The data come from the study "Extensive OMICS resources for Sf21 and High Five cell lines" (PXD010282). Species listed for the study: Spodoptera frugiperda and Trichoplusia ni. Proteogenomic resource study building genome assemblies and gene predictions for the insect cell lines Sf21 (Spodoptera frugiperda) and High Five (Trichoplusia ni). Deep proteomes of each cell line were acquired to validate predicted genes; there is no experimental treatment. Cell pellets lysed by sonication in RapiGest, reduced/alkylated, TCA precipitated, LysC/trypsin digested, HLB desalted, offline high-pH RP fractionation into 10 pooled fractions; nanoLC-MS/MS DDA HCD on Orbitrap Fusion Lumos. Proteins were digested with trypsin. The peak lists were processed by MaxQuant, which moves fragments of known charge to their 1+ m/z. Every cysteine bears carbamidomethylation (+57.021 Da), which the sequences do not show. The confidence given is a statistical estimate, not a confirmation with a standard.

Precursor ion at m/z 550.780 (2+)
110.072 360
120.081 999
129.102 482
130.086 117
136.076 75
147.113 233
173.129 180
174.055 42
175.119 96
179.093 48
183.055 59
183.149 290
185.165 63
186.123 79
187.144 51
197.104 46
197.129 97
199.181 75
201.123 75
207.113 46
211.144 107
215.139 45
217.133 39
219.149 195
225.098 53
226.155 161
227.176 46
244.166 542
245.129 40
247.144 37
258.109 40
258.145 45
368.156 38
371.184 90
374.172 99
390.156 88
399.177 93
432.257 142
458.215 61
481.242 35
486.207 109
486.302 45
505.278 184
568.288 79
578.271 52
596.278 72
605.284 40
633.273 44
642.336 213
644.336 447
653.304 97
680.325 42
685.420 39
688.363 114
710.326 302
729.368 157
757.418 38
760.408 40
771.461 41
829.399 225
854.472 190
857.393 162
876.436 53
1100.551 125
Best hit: [Gln->pyro-Glu]-QLFSHGGFPK
Chance of being right: 99%
Modified residues: cyclisation to pyroglutamate on the N-terminus
Formula: C53H73N13O13
Monoisotopic mass: 1099.5451 Da
Cleavages seen: 8 of 9
Measured neutral mass: 1099.545 Da
Residues whose order the peaks leave open: Q1-L2
Annotation: y1 at 147.113, y2 at 244.166, y5 at 505.278, y6 at 642.336, y7 at 729.368, y8 at 876.436, b5 at 596.278, b6 at 653.304, b7 at 710.326, b8 at 857.393, y1-H2O at 129.102, y1-NH3 at 130.086, y2-H2O at 226.155, b2-H2O at 207.113, b5-H2O at 578.271, a2 at 197.129, a5 at 568.288, a8 at 829.399, parent at 1100.551, internal SH-CO at 197.104, internal FP-CO at 217.133, internal SH at 225.098, internal FP at 245.129, internal HGGF at 399.177, immonium H at 110.072, immonium F at 120.081